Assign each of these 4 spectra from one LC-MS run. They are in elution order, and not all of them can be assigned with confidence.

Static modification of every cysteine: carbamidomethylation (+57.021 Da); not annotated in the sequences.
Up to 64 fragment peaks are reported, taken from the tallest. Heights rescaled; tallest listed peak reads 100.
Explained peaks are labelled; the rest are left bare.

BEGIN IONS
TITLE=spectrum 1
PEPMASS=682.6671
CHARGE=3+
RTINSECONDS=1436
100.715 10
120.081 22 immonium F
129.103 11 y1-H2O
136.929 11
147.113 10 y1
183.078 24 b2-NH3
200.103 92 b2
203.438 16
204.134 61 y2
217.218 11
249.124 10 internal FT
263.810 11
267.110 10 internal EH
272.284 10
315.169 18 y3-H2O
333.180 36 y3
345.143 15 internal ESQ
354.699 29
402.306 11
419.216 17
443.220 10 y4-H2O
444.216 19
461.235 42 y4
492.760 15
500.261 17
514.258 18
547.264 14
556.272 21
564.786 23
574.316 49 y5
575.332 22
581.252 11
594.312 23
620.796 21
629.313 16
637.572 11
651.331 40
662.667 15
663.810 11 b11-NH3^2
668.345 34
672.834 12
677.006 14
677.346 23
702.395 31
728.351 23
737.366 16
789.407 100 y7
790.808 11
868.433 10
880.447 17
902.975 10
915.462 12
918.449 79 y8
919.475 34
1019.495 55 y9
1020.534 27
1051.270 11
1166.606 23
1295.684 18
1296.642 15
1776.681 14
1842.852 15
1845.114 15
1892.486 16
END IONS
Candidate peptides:
1) AQEHKREFTESQLQEGK via the M+1 peak, 65%
2) AQ[Deamidated]EHKREFTESQLQEGK, 15%
3) AQEHKR[Deamidated]EFTESQLQEGK, 5%

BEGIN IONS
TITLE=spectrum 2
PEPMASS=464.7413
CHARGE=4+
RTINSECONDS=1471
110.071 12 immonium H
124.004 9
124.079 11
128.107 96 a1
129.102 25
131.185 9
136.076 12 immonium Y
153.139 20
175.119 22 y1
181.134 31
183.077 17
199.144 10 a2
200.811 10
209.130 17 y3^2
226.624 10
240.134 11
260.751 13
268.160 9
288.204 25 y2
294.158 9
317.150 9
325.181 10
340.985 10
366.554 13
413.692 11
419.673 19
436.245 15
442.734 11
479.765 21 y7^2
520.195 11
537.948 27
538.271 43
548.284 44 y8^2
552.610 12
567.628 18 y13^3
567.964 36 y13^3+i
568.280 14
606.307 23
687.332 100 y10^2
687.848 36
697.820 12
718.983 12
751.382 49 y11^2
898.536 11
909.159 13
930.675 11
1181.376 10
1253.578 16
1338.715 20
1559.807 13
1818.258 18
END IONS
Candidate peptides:
1) [Acetyl]-LAQKYDHQREQELR, 99%

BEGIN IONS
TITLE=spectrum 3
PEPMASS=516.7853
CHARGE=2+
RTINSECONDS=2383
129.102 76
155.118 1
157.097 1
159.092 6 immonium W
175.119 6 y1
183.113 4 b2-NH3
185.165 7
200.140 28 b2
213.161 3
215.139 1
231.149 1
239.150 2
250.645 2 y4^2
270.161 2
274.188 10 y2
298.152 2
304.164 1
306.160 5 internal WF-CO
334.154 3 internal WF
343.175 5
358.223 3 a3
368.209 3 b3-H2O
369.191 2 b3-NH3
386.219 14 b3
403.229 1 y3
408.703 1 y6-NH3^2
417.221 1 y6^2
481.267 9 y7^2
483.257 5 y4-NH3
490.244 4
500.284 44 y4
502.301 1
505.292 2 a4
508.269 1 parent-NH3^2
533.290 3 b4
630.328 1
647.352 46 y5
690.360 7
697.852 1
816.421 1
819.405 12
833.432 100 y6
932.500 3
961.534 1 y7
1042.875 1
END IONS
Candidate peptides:
1) AKWFPEVR, 99%

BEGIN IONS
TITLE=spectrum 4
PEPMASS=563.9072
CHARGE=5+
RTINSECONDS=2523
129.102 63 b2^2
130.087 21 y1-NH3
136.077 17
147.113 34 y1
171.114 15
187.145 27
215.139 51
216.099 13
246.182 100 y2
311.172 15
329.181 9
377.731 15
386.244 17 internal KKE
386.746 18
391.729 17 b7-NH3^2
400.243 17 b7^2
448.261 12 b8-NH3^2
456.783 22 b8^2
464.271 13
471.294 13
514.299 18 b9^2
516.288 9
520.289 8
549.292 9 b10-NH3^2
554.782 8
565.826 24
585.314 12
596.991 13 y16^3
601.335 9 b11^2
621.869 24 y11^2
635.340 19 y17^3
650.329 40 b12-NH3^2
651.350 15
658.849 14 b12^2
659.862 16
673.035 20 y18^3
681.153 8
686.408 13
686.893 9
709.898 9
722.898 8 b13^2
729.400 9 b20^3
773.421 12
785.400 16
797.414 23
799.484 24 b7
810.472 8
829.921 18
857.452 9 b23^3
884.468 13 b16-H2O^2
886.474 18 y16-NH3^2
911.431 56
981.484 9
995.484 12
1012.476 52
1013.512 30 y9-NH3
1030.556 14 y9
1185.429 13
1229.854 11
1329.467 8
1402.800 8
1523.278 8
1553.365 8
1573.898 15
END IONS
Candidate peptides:
1) KKKEEGVIDSSDKEIVAEAERLDVK, 90%

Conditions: The sample material stems from Homo sapiens. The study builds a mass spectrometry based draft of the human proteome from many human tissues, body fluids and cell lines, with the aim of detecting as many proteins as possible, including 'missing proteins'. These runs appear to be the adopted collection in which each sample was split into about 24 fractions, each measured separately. The peptides come from proteins digested with trypsin. Precursor fragmentation: HCD.